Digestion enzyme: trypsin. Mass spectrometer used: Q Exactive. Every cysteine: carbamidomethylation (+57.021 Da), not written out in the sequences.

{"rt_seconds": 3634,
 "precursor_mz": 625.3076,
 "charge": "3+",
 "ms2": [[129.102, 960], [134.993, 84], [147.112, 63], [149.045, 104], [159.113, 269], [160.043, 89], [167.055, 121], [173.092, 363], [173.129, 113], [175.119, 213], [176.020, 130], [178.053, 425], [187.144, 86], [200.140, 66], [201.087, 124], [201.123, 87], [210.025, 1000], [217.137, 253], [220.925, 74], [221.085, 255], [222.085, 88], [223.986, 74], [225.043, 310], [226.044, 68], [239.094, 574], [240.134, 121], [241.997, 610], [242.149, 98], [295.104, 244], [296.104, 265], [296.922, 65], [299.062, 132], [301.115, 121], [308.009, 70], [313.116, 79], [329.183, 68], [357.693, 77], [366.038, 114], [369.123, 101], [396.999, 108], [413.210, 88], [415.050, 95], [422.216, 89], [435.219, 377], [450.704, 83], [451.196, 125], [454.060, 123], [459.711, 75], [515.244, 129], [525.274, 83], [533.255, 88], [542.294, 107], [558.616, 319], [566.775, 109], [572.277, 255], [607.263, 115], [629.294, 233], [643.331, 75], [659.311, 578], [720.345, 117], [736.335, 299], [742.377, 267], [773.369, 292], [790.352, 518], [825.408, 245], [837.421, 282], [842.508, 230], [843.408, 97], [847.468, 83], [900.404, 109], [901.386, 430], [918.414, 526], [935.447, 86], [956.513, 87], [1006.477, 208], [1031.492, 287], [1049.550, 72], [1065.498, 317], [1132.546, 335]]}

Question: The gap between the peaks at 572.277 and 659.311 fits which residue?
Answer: Spacing 87.034 -> serine (S), residue mass 87.032.

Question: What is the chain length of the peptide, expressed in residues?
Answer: A total of 18 residues.

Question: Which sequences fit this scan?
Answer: AEKGENITIQMSHGGSSK
Confidence: very high, 99%
Also possible: nothing close

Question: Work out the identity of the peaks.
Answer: 129.102 is y1-H2O, 147.112 is y1, 173.092 is a2, 201.087 is b2, 242.149 is internal IQ, 301.115 is internal GEN, 329.183 is b3, 413.210 is b8-H2O++, 422.216 is b8++, 435.219 is y5, 450.704 is y9-H2O++, 451.196 is y9-NH3++, 459.711 is y9++, 515.244 is b5, 558.616 is y16+++, 566.775 is y11++, 572.277 is y6, 629.294 is b6, 659.311 is y7, 720.345 is b13++, 736.335 is y14-NH3++, 742.377 is b7, 773.369 is y15++, 790.352 is y8, 825.408 is b8-H2O, 837.421 is y16++, 843.408 is b8, 900.404 is y9-H2O, 901.386 is y9-NH3, 918.414 is y9, 956.513 is b9, 1031.492 is y10, 1132.546 is y11